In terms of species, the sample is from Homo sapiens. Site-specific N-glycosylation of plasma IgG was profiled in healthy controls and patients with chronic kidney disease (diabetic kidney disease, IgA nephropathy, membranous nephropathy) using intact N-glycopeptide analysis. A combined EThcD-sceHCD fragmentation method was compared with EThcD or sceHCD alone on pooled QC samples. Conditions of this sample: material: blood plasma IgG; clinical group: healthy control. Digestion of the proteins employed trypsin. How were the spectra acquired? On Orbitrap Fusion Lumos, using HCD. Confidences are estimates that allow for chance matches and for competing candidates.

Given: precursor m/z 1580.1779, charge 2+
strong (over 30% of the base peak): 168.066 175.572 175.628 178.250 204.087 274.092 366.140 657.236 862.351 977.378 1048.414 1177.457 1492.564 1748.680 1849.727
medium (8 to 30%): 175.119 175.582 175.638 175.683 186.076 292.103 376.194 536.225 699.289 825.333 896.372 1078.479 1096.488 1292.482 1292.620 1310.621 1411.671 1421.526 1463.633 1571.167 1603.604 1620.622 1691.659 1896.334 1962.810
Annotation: y(1) 175.12, y(3) 376.19, y(4) 536.23, y(5) 699.29, b(9) 825.33, y(6) 862.35, b(10) 896.37, y(7) 977.38, y(8) 1048.41, b(12)-H2O 1078.48, b(12) 1096.49, y(9) 1177.46, y(10) 1292.48, b(14)-H2O 1292.62, b(14) 1310.62, b(15) 1411.67, y(11) 1421.53, y(12) 1492.56, precursor-H2O++ 1571.17, y(13)-NH3 1603.60, y(13) 1620.62, y(14) 1691.66, y(15) 1748.68, y(16) 1849.73, y(17) 1962.81
Sequence: FSGSSSGNTASLTITGAQAEDEADYYC[+57.0215]NSR, secure, 99%
Modified residues: carbamidomethylation on C27 | Chemical formula: C129H195N37O54S | Monoisotopic mass: 3158.3371 Da | Precursor error: +1.3 ppm | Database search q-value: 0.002 | Protein match: Immunoglobulin lambda variable 3-19 (IGLV3-19, P01714) | Taxon: Homo sapiens | Neutral mass: 3158.341 Da